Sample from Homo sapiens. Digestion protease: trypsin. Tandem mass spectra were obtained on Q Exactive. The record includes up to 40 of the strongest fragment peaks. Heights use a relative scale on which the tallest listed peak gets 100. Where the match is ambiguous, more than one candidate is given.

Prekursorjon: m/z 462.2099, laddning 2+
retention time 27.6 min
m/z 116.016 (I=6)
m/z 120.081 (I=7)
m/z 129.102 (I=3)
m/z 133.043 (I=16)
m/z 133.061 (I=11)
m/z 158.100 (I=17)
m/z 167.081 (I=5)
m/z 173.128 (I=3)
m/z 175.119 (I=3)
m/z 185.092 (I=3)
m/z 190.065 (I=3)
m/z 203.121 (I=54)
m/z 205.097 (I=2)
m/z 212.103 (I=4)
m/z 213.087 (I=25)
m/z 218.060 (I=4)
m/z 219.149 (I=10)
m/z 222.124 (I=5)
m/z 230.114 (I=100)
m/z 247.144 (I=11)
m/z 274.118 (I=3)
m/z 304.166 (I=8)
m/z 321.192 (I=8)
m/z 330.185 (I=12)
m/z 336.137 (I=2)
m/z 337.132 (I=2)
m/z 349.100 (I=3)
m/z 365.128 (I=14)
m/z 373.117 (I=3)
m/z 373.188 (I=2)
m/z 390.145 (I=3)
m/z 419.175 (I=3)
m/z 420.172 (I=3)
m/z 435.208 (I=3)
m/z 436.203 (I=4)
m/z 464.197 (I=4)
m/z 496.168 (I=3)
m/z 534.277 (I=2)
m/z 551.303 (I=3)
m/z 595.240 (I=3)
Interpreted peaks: 120.081 [imm(F)]; 133.043 [imm(C(cam))]; 133.061 [y1]; 190.065 [int GC[+57.0215]-CO]; 203.121 [a2]; 205.097 [int FG]; 212.103 [y2-H2O]; 213.087 [y2-NH3]; 218.060 [int GC[+57.0215]]; 219.149 [int VF-CO]; 230.114 [y2]; 247.144 [int VF]; 304.166 [int VFG]; 330.185 [b3]; 365.128 [int FGC[+57.0215]]; 373.117 [y3-NH3]; 390.145 [y3]; 464.197 [int VFGC[+57.0215]]; 534.277 [b5]
Suggested sequence: MVVFGC[+57.0215]PN
Certainty: 95%
Molecular formula: C40H62N10O11S2; Mass error: +1.2 ppm; Intensity explained: 78%; Termini: one end was not made by the enzyme; Order taken from the database: M1-V3, F4-G5